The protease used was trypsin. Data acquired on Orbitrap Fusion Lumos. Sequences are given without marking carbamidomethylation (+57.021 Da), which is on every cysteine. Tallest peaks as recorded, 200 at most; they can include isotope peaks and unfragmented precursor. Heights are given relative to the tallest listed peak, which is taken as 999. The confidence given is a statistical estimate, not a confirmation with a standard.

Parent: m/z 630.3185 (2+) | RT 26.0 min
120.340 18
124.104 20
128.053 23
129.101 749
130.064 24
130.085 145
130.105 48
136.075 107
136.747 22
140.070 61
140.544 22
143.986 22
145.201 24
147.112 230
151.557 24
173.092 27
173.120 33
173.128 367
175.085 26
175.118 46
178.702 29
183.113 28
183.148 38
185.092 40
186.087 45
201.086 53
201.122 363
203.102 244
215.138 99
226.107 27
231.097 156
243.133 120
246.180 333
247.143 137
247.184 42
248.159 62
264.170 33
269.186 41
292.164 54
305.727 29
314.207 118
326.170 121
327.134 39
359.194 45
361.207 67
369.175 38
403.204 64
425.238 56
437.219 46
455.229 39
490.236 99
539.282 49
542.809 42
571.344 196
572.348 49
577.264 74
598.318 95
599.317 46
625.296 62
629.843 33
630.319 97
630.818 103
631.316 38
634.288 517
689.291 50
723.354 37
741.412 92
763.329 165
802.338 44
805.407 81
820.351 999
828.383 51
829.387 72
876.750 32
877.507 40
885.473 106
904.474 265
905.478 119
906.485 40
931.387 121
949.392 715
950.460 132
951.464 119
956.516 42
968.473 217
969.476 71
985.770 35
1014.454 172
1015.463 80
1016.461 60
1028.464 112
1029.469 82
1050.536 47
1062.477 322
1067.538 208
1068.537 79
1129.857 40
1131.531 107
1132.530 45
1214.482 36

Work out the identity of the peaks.
147.112 (y1+), 246.180 (y2+), 361.207 (y3+), 571.344 (y5+), 805.407 (y7+), 403.204 (y7++), 968.473 (y8+), 1131.531 (y9+), 292.164 (b2+), 455.229 (b3+), 689.291 (b5+), 1014.454 (b8+), 129.101 (y1-H2O+), 130.085 (y1-NH3+), 741.412 (y7-CH4SO+), 904.474 (y8-CH4SO+), 950.460 (y8-H2O+), 1067.538 (y9-CH4SO+), 437.219 (b3-H2O+), 625.296 (b5-CH4SO+), 264.170 (a2+), 598.318 (precursor-CH4SO++), 630.319 (precursor++), 326.170 (internal PID), 425.238 (internal PIDV), 136.075 (imm. Y), 130.105 (y1-H2O+ 13C), 247.184 (y2+ 13C), 572.348 (y5+ 13C), 630.818 (precursor++ 13C), 631.316 (precursor++ 13C2), 905.478 (y8-CH4SO+ 13C), 906.485 (y8-CH4SO+ 13C2), 951.464 (y8-H2O+ 13C), 969.476 (y8+ 13C), 1015.463 (b8+ 13C), 1016.461 (b8+ 13C2), 1068.537 (y9-CH4SO+ 13C), 1132.530 (y9+ 13C)

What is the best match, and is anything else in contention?
KYYSM[+15.9949]PIDVK (very strong)

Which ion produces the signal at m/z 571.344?
The m/z 571.344 peak is y5+, meaning the last 5 residues (PIDVK), charge 1+.

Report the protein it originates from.
Metallophosphoesterase (Fjoh_4929, A5FA43), residues 432 to 441.

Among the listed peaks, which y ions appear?
y1, y2, y3, y5, y7, y8 and y9.

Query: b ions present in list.
b2, b3, b5 and b8.